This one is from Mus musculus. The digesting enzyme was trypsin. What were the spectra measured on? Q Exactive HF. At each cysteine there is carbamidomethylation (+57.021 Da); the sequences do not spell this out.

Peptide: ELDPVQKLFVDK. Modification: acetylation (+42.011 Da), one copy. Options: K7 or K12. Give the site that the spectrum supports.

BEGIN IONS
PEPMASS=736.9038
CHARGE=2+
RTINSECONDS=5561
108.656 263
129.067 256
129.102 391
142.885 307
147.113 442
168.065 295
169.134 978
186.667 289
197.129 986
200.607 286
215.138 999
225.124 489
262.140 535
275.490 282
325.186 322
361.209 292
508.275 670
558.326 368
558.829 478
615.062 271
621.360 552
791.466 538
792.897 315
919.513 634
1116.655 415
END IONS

Localization to K7 is in line with y2 at 262.140, y4 at 508.275 and y5 at 621.360; localization to K12 is not. Modified at K7: ELDPVQK[Acetyl]LFVDK.

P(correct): 99%
Peak annotations: y1-H2O at 129.102; y1 at 147.113; int(PV-CO) at 169.134; int(PV) at 197.129; a2 at 215.138; b2-H2O at 225.124; y2 at 262.140; int(PVQ) at 325.186; y3 at 361.209; y4 at 508.275; y9^2 at 558.326; y9^2 iso1 at 558.829; y5 at 621.360; y6 at 791.466